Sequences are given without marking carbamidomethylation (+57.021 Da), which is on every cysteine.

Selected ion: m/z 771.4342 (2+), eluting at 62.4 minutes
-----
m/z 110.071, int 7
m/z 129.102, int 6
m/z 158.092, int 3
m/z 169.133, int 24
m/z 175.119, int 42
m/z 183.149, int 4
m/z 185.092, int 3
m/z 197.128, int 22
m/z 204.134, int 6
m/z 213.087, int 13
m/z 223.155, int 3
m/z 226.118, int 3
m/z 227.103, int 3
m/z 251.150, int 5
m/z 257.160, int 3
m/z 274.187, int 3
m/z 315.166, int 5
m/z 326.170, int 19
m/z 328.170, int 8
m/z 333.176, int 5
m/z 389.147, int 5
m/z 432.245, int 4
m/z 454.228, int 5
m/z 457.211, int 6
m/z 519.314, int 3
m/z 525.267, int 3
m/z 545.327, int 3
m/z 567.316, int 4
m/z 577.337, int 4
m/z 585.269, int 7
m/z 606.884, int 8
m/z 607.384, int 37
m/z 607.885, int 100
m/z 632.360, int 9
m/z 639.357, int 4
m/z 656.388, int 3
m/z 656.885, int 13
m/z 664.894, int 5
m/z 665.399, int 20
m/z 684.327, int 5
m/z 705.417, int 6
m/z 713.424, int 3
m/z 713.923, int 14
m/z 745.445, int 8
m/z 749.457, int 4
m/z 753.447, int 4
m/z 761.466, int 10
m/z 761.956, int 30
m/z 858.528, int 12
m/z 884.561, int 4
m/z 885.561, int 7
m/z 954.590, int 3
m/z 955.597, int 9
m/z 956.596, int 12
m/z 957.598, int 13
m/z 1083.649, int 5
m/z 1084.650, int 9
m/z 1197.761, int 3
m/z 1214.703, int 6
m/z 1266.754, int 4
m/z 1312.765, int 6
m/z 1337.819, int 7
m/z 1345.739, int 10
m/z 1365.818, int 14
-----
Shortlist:
* PVMEQVLLSLVEGK, probability 99%
Modifications: none
Monoisotopic mass: 1540.8535 Da
Precursor error: +0.2 ppm
Share of listed intensity explained: 25%
Backbone bonds with an ion: 11 of 13
Taxon: Homo sapiens
What each peak is: [(129.10, "y1-18"), (169.13, "a2"), (197.13, "b2"), (204.13, "y2"), (315.17, "y3-18"), (328.17, "b3"), (333.18, "y3"), (389.15, "int(MEQ)"), (432.25, "y4"), (457.21, "b4"), (545.33, "y5"), (585.27, "b5"), (632.36, "y6"), (745.45, "y7"), (858.53, "y8"), (957.60, "y9"), (1214.70, "y11"), (1345.74, "y12")]

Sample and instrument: This one is from Homo sapiens. The peptide ions were fragmented by HCD.